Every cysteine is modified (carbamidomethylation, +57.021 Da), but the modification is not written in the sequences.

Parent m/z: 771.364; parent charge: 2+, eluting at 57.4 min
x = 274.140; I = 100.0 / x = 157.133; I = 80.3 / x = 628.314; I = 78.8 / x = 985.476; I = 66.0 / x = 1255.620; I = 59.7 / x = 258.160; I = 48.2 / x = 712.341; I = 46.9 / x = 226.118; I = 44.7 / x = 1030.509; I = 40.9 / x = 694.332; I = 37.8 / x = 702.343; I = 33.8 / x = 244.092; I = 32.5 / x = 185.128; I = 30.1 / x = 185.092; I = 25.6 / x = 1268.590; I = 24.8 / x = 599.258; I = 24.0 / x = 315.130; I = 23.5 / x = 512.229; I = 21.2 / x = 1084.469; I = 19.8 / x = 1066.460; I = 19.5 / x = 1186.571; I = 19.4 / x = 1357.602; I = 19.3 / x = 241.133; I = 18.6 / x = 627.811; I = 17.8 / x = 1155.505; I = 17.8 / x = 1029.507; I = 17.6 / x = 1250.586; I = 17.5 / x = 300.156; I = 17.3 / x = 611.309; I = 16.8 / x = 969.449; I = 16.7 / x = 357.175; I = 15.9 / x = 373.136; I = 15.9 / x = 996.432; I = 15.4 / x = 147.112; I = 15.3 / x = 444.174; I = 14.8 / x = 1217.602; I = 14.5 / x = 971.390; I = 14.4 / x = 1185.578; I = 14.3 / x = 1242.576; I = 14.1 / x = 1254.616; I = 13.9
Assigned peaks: no assignments
Proposed sequence: none found

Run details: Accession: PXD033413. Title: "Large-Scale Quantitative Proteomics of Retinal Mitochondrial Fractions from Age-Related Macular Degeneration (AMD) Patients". The sample was prepared from Homo sapiens. Recorded for this sample: material: retinal pigment epithelium, organelle-enriched fraction; clinical group: early AMD (Minnesota Grading System stage 2). Proteins were digested with trypsin. Run on Orbitrap Fusion Lumos.